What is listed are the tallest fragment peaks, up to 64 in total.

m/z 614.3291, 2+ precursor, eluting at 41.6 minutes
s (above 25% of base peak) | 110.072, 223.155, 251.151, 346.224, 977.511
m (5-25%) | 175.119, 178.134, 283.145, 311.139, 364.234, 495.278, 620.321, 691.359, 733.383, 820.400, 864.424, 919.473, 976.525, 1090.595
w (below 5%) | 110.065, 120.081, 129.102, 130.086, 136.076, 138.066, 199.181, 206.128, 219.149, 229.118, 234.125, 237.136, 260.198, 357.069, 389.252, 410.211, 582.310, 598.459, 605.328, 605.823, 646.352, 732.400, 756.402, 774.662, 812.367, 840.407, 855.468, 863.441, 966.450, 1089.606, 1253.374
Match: HLLMSQQ[Deamidated]TLR (confidence 0.55); HLLMSQ[Deamidated]QTLR (confidence 0.45)
Protein: Putative ribosome-binding factor A, mitochondrial (RBFA, Q8N0V3); Protein positions: 165-174; Taxon: Homo sapiens; Measured neutral mass: 1226.644 Da
Peaks accounted for for the first candidate: {"immonium H": 110.072, "y1": 175.119, "a2": 223.155, "b2": 251.151, "b3-H2O": 346.224, "b3": 364.234, "y3": 389.252, "b4": 495.278, "b5": 582.310, "precursor-H2O^2": 605.328, "precursor-NH3^2": 605.823, "y5": 646.352, "y6": 733.383, "y7": 864.424, "y8": 977.511, "y9": 1090.595}

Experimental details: Source species: Homo sapiens. The protease here was trypsin. Method used for fragmentation: HCD.